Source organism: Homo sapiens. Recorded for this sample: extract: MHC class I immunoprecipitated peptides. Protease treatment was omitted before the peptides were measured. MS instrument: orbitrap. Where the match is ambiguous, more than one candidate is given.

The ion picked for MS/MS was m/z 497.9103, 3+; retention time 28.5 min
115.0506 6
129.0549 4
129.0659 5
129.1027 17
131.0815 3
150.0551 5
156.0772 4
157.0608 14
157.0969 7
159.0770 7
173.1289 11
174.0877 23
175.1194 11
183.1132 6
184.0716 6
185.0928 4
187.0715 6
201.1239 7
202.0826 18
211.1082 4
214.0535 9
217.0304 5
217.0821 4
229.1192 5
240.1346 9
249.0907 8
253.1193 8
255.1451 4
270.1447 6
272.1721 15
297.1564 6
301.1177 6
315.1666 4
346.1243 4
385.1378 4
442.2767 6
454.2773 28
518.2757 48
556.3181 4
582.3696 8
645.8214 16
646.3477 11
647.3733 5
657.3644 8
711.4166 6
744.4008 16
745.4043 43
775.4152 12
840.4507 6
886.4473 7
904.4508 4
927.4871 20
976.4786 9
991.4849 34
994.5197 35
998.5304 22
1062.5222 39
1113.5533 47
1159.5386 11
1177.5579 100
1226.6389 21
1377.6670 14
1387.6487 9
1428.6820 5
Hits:
  NSIDASEEKPVM[Oxidation]R (99%)
Mods: oxidation on M12
Bonds covered: 9 of 12
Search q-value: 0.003
Protein: Lymphoid-specific helicase (HELLS, Q9NRZ9)
Protein positions: 114-126
Residues whose order the peaks leave open: E8-K9, P10-M12
Assignments: 131.08 is internal AS-CO; 159.08 is internal AS; 173.13 is internal SI-CO; 174.09 is a2; 175.12 is y1; 183.11 is internal SI-H2O; 184.07 is b2-H2O; 187.07 is internal DA; 201.12 is internal SI; 202.08 is b2; 217.08 is internal SE; 229.12 is internal ID; 297.16 is b3-H2O; 315.17 is b3; 346.12 is internal SEE; 454.28 is y4-CH4SO; 518.28 is y4; 582.37 is y5-CH4SO; 645.82 is y11^2; 711.42 is y6-CH4SO; 775.42 is y6; 886.45 is y7-H2O; 904.45 is y7; 927.49 is y8-CH4SO; 991.48 is y8; 998.53 is y9-CH4SO; 1062.52 is y9; 1113.55 is y10-CH4SO; 1159.54 is y10-H2O; 1177.56 is y10; 1226.64 is y11-CH4SO; 1377.67 is y12